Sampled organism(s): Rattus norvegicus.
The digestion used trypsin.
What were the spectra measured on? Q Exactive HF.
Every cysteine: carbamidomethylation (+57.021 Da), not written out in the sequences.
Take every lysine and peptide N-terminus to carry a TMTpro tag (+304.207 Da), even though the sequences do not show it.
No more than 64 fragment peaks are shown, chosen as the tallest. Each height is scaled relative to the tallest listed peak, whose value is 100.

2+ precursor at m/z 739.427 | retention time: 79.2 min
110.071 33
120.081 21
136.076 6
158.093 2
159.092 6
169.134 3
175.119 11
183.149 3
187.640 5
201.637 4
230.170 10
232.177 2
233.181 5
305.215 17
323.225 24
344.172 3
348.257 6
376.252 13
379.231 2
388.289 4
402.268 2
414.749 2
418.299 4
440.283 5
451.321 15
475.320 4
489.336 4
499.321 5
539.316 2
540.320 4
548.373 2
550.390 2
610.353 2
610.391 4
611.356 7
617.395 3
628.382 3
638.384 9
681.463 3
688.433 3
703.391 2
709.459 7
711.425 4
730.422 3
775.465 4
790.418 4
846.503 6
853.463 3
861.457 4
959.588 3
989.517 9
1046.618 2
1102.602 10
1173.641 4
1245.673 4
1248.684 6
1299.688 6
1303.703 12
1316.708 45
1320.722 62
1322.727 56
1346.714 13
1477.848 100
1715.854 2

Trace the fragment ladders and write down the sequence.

For precursor m/z 739.427 and charge 2+: neutral mass 1476.839 Da.

With water plus a proton (19.018) as the starting point, the y ladder from the C-terminus reads:
y1 175.119: +156.101 = R
y? 703.391: +528.272 = an open gap
y? 790.418: +87.027 = S
y? 861.457: +71.039 = A
y? 989.517: +128.060 = Q
y? 1102.602: +113.085 = L/I
Taking the last y ion from MH+ leaves 375.24 = A with the terminal +304.21

b ladder (N-terminus first), start = proton (1.007):
b1 376.252: +375.245 = A with the terminal +304.21
b2 489.336: +113.084 = L/I
b3 617.395: +128.059 = Q
b4 688.433: +71.038 = A
b5 775.465: +87.032 = S
b6 846.503: +71.038 = A
b7 959.588: +113.085 = L/I
b8 1046.618: +87.030 = S
From: last b ion; to: whole peptide (MH+ - H2O); difference: 413.22 = an open gap

The complement of y 175.119 lies 257.12 from b 1046.618: a gap, perhaps A + W, or E + Q

From these steps alone: ALQASALS<gap 257.12>R. Mass does not tell L from I, so L stands for either.

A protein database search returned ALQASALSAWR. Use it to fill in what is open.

The gap of 257.12 is AW, calculated 257.116.
Its calculated mass is 1476.837 Da, and the precursor gives 1476.839.

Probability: 99%
Peaks accounted for: 158.093 = y1-NH3 | 159.092 = immonium W | 175.119 = y1 | 305.215 = intact tag | 344.172 = y2-NH3 | 348.257 = a1 | 376.252 = b1 | 489.336 = b2 | 617.395 = b3 | 688.433 = b4 | 703.391 = y6 | 730.422 = prec-H2O²⁺ | 775.465 = b5 | 790.418 = y7 | 846.503 = b6 | 861.457 = y8 | 959.588 = b7 | 989.517 = y9 | 1046.618 = b8 | 1102.602 = y10 | 1477.848 = prec